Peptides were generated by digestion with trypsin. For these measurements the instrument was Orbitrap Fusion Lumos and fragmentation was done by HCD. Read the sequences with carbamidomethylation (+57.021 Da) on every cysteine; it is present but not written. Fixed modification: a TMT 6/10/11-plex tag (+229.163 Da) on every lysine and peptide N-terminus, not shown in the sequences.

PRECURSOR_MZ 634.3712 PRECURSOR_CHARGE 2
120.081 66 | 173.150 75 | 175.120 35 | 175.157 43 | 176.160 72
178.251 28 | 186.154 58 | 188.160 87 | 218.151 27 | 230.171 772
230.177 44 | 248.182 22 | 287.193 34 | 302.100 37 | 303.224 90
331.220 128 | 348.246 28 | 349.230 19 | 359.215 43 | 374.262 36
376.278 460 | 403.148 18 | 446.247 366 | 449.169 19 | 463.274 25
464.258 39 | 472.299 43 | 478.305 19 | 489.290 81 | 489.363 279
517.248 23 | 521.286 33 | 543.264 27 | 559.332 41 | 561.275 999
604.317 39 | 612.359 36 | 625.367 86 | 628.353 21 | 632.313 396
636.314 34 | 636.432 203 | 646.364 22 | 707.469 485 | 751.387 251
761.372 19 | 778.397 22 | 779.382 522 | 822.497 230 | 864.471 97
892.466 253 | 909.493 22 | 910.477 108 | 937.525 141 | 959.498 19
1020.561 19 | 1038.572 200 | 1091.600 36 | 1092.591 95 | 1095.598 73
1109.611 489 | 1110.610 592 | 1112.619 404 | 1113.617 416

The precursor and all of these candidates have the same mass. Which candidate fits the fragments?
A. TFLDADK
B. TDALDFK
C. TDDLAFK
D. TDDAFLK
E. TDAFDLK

Choose D, TDDAFLK. Ion matches (b and y): 4 for A, 6 for B, 8 for C, 12 for D and 8 for E.

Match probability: 99%
Peak assignments:
120.08	immonium F
230.17	intact tag
302.10	internal DDA
303.22	a1
331.22	b1
376.28	y1
446.25	b2
449.17	internal DDAF
489.36	y2
543.26	b3-H2O
561.28	b3
604.32	a4
625.37	precursor-H2O++
632.31	b4
636.43	y3
707.47	y4
751.39	a5
761.37	b5-H2O
779.38	b5
822.50	y5
864.47	a6
892.47	b6
937.53	y6